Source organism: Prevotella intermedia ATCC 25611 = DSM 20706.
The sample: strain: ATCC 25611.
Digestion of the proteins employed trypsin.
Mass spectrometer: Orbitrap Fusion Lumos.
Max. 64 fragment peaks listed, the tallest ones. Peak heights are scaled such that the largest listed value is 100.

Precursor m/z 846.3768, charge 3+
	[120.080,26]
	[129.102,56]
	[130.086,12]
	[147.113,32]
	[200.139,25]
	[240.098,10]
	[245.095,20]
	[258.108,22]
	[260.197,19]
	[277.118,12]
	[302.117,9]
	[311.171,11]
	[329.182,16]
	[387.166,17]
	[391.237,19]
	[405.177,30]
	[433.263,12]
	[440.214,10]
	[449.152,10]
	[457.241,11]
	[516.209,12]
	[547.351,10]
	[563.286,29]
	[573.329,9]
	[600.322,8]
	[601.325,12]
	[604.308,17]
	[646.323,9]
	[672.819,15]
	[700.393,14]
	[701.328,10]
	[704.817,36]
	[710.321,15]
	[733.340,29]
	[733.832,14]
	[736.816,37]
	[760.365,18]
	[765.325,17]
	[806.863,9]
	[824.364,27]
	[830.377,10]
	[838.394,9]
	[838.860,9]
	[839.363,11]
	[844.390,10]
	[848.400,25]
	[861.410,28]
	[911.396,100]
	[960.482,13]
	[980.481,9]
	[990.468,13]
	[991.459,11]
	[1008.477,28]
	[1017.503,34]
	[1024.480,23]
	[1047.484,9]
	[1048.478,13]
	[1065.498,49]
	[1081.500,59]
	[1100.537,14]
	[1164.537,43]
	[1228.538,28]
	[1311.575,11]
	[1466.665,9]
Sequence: AKEQFEQFGPMM[Dioxidation]GLSNM[Oxidation]GDMIK
Conf.: 90%
Mods: dioxidation on M12 and oxidation on M17
Elemental formula: C107H169N27O36S4
Calculated mass: 2536.1106 Da
Matched intensity: 76%
Backbone bonds with an ion: 16 of 21
Stretches of unproven order: A1-K2, E6-Q7, P10-M12, G18-D19
Ion assignments: 147.113 (y1+), 260.197 (y2+), 391.237 (y3+), 563.286 (y5+), 710.321 (y6+), 824.364 (y7+), 911.396 (y8+), 1024.480 (y9+), 1081.500 (y10+), 736.816 (y13++), 765.325 (y14++), 838.860 (y15++), 200.139 (b2+), 329.182 (b3+), 457.241 (b4+), 604.308 (b5+), 861.410 (b7+), 1008.477 (b8+), 1065.498 (b9+), 129.102 (y1-H2O+), 130.086 (y1-NH3+), 646.323 (y6-CH4SO+), 760.365 (y7-CH4SO+), 960.482 (y9-CH4SO+), 1017.503 (y10-CH4SO+), 1311.575 (y12-CH4SO+), 704.817 (y13-CH4SO++), 806.863 (y15-CH4SO++), 311.171 (b3-H2O+), 440.214 (b4-NH3+), 844.390 (b7-NH3+), 990.468 (b8-H2O+), 991.459 (b8-NH3+), 1047.484 (b9-H2O+), 1048.478 (b9-NH3+), 980.481 (a8+), 240.098 (EQ-H2O internal), 258.108 (EQ internal), 277.118 (FE internal), 387.166 (EQF-H2O internal), 405.177 (EQF internal), 449.152 (GPMM[Dioxidation] internal), 120.080 (Imm-F), 839.363 (y15++ isotope)